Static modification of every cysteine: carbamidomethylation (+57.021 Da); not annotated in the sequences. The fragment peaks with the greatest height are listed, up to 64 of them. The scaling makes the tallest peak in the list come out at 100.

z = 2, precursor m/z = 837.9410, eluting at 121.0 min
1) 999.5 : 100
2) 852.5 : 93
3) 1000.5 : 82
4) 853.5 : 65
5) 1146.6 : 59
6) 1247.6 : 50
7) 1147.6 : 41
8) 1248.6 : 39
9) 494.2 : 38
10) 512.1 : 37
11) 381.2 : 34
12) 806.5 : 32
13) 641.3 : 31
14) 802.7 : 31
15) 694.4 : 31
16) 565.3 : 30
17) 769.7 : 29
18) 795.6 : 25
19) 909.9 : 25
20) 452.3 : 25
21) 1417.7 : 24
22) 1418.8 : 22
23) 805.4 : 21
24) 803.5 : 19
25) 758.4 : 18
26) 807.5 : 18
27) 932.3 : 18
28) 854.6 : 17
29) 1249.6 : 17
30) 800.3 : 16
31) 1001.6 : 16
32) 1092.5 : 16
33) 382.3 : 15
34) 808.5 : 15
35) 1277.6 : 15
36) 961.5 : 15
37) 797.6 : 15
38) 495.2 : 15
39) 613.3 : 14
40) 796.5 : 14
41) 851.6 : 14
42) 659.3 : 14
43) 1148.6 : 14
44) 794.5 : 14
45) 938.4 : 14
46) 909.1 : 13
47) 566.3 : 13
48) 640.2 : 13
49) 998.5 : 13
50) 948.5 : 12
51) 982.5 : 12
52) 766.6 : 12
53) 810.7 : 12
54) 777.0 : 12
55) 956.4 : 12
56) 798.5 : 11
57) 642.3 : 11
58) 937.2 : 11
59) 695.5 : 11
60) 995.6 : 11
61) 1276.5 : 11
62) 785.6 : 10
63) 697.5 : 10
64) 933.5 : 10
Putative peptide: QEGLTFFGTELAPVR[+10.0083] (99%)
Formula: C70[13C]6H117N15[15N]4O23
Calculated monoisotopic mass: 1673.8652 Da
Matched intensity: 52%
Bond coverage: 10 of 14
Marked peaks:
1) 999.5 : 100 y9
2) 852.5 : 93 y8
3) 1000.5 : 82 n/a
4) 853.5 : 65 y8 isotope
5) 1146.6 : 59 y10
6) 1247.6 : 50 y11
7) 1147.6 : 41 y10 isotope
8) 1248.6 : 39 y11 isotope
9) 494.2 : 38 n/a
10) 512.1 : 37 b5-17
11) 381.2 : 34 y3
12) 806.5 : 32 n/a
13) 641.3 : 31 n/a
14) 802.7 : 31 n/a
15) 694.4 : 31 y6
16) 565.3 : 30 y5
17) 769.7 : 29 n/a
18) 795.6 : 25 y7
19) 909.9 : 25 n/a
20) 452.3 : 25 y4
21) 1417.7 : 24 y13
22) 1418.8 : 22 y13 isotope
23) 805.4 : 21 b7-18
24) 803.5 : 19 n/a
25) 758.4 : 18 n/a
26) 807.5 : 18 n/a
27) 932.3 : 18 n/a
28) 854.6 : 17 n/a
29) 1249.6 : 17 n/a
30) 800.3 : 16 n/a
31) 1001.6 : 16 n/a
32) 1092.5 : 16 b10-18
33) 382.3 : 15 n/a
34) 808.5 : 15 n/a
35) 1277.6 : 15 b12-17
36) 961.5 : 15 n/a
37) 797.6 : 15 n/a
38) 495.2 : 15 n/a
39) 613.3 : 14 n/a
40) 796.5 : 14 y7 isotope
41) 851.6 : 14 n/a
42) 659.3 : 14 b6-17
43) 1148.6 : 14 n/a
44) 794.5 : 14 n/a
45) 938.4 : 14 n/a
46) 909.1 : 13 n/a
47) 566.3 : 13 y5 isotope
48) 640.2 : 13 n/a
49) 998.5 : 13 n/a
50) 948.5 : 12 n/a
51) 982.5 : 12 n/a
52) 766.6 : 12 n/a
53) 810.7 : 12 n/a
54) 777.0 : 12 n/a
55) 956.4 : 12 n/a
56) 798.5 : 11 n/a
57) 642.3 : 11 n/a
58) 937.2 : 11 n/a
59) 695.5 : 11 y6 isotope
60) 995.6 : 11 n/a
61) 1276.5 : 11 b12-18
62) 785.6 : 10 n/a
63) 697.5 : 10 n/a
64) 933.5 : 10 n/a

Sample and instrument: Sample organism: Homo sapiens. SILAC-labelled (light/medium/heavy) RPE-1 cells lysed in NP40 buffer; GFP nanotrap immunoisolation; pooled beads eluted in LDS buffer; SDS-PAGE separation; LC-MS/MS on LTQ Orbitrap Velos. Recorded for this sample: strain: RPE-1; material: cell lysate; extract: GFP nanotrap immunoprecipitation; silac channels: GFP (light), GFP-SNX3 (medium), GFP-SNX12 (heavy). Proteins were cut into peptides with trypsin. MS2 spectra: CID, acquired on LTQ Orbitrap Velos. Expect fragment mass errors of up to 0.5 m/z.